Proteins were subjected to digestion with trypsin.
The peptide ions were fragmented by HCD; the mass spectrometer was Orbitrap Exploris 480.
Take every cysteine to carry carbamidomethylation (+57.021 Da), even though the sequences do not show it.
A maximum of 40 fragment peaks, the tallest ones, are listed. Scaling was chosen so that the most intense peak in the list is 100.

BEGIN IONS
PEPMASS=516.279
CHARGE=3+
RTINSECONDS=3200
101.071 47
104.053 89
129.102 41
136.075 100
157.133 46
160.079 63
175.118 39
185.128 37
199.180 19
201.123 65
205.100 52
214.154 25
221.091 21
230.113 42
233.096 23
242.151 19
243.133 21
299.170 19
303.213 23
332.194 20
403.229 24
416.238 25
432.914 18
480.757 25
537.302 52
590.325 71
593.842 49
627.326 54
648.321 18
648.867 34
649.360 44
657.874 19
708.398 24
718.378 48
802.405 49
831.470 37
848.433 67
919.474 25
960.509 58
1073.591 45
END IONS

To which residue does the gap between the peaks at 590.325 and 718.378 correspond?
A residue mass of 128.059, that of glutamine (Q), matches the observed gap of 128.053.

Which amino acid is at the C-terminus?
Arginine, i.e. R.

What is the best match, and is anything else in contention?
MTQIIELQGTEKR
P(correct): 99%

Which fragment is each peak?
175.118 is y1+, 303.213 is y2+, 590.325 is y5+, 718.378 is y6+, 831.470 is y7+, 416.238 is y7++, 960.509 is y8+, 480.757 is y8++, 1073.591 is y9+, 537.302 is y9++, 593.842 is y10++, 657.874 is y11++, 708.398 is y12++, 233.096 is b2+, 648.867 is y11-H2O++, 649.360 is y11-NH3++, 205.100 is a2+, 214.154 is internal QI-CO, 230.113 is internal TQ, 242.151 is internal QI, 243.133 is internal IE, 299.170 is internal LQG, 101.071 is imm(Q), 104.053 is imm(M)

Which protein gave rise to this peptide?
N-acetyltransferase domain-containing protein (DWZ95_03735, A0A415AQH1, Bacteroides intestinalis), residues 1 to 13; it is shared, with other genes numbering 1.

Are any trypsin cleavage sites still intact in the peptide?
Yes; the enzyme missed 1, after K12.

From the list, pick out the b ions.
b2.